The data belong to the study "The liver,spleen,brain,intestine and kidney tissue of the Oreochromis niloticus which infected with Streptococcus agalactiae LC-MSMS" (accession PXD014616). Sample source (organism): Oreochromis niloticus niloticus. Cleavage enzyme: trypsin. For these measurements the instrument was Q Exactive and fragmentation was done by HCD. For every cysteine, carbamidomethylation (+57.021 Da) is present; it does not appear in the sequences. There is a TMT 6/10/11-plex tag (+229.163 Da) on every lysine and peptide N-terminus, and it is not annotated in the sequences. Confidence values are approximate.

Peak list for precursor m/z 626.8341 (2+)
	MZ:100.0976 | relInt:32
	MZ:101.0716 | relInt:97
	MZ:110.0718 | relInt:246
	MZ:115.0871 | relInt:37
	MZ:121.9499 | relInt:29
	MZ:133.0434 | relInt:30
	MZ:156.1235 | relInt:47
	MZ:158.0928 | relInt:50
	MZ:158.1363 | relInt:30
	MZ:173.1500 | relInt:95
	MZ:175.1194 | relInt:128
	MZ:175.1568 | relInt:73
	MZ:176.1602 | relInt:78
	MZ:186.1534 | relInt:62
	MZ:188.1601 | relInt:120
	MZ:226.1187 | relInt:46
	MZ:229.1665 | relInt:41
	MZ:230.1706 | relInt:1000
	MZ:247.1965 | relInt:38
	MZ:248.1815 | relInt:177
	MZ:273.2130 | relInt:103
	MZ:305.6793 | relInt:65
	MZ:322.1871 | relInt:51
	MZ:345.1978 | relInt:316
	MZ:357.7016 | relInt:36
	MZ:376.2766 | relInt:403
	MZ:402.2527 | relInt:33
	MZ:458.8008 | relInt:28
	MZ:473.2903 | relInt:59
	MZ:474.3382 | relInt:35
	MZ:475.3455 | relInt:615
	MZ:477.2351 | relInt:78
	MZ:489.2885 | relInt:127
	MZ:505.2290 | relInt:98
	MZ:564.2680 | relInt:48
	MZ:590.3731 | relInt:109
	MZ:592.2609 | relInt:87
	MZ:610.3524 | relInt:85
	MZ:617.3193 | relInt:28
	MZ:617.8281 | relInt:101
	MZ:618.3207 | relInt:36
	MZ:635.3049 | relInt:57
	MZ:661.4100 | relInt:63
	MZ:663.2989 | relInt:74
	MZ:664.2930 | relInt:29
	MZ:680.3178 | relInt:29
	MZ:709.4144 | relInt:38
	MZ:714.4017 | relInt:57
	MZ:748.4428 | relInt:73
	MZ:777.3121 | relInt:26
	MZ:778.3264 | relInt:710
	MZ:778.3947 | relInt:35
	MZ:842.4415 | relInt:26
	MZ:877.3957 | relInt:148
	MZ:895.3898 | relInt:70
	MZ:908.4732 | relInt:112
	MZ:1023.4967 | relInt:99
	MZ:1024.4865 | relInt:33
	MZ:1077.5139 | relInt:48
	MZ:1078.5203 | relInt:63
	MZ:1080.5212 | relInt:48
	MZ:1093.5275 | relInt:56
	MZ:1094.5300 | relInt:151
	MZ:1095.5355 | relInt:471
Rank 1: DCSADVK
Est. probability: 0.99
Modifications: only the fixed ones | Molecular formula: C46[13C]8H91N11[15N]2O18S | Calculated mass: 1251.6535 Da | Backbone bonds with an ion: 6 of 6 | Species: Oreochromis niloticus | Precursor neutral mass: 1251.654 Da | Order not fixed by the main ion series: none
Annotated peaks: 133.04 = imm(C(cam)) | 230.17 = tag ion | 345.20 = b1 | 376.28 = y1 | 475.35 = y2 | 477.24 = a2 | 505.23 = b2 | 564.27 = a3 | 590.37 = y3 | 592.26 = b3 | 617.83 = prec-H2O^2 | 618.32 = prec-NH3^2 | 635.30 = a4 | 661.41 = y4 | 663.30 = b4 | 748.44 = y5 | 778.33 = b5 | 877.40 = b6 | 908.47 = y6